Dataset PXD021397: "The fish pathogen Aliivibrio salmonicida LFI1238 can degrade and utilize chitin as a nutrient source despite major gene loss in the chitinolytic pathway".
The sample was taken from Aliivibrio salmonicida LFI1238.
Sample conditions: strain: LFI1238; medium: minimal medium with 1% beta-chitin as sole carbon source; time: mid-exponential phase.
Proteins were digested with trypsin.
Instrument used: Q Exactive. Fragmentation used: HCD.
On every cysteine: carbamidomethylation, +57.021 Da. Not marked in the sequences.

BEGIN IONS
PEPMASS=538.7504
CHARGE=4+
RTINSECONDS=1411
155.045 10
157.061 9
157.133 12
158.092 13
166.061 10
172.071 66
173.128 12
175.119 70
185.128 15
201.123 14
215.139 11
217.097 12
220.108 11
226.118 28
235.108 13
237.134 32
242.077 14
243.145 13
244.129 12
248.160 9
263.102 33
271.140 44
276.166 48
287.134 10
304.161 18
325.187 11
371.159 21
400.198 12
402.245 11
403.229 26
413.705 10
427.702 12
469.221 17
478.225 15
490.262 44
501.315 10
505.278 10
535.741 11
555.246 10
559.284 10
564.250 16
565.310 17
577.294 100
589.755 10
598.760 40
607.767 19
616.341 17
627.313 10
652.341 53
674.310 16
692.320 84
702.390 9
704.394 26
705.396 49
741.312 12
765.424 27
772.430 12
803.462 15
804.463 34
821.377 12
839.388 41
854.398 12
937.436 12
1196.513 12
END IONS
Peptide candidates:
* VHYHGM[Oxidation]LTDGSVFDSSVER | 0.99
Theoretical neutral mass: 2150.9691 Da | Intensity explained: 56% | Cleavages seen: 15 of 18 | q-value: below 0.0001 | Taxon: Aliivibrio salmonicida | Neutral mass: 2150.972 Da
Assignments: 175.119: y1 | 304.161: y2 | 403.229: y3 | 490.262: y4 | 577.294: y5 | 692.320: y6 | 839.388: y7 | 237.134: b2 | 400.198: b3 | 741.312: b6 | 371.159: b6++ | 854.398: b7 | 427.702: b7++ | 478.225: b8++ | 535.741: b9++ | 564.250: b10++ | 607.767: b11++ | 158.092: y1-NH3 | 287.134: y2-NH3 | 559.284: y5-H2O | 674.310: y6-H2O | 821.377: y7-H2O | 937.436: b8-H2O | 469.221: b8-H2O++ | 555.246: b10-H2O++ | 1196.513: b11-H2O | 598.760: b11-H2O++ | 215.139: internal LT | 226.118: internal GSV-H2O | 235.108: internal FD-CO | 244.129: internal GSV | 263.102: internal FD